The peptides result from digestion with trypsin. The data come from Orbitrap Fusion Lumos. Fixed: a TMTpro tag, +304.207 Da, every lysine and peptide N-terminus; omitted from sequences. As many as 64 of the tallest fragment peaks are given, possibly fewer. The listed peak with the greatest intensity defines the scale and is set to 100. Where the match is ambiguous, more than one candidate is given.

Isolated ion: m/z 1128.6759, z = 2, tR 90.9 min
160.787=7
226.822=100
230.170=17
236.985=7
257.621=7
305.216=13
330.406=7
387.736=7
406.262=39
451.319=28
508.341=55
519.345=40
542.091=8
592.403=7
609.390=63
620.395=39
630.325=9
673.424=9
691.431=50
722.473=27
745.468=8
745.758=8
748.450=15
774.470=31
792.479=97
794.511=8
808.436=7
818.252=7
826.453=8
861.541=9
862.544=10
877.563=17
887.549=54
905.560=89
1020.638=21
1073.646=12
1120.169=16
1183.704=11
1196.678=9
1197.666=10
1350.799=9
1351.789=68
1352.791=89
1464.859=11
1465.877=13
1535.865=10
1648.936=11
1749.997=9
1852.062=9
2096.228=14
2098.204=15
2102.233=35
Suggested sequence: TLTATLPAYLNALTGK [99%]
Modified residues: only the fixed ones
Error: -0.6 ppm
Intensity explained: 70%
Bonds covered: 12 of 15
Labelled peaks:
whole tag	305.216
b1	406.262
y1	451.319
y2	508.341
b2	519.345
a3	592.403
y3	609.390
b3	620.395
internal PAYLNA	630.325
b4-H2O	673.424
b4	691.431
y4	722.473
b5-H2O	774.470
b5	792.479
a6	877.563
b6-H2O	887.549
b6	905.560
y7	1020.638
b8	1073.646
precursor-NH3(2+)	1120.169
y8	1183.704
y10	1351.789
y10 13C	1352.791
y11	1464.859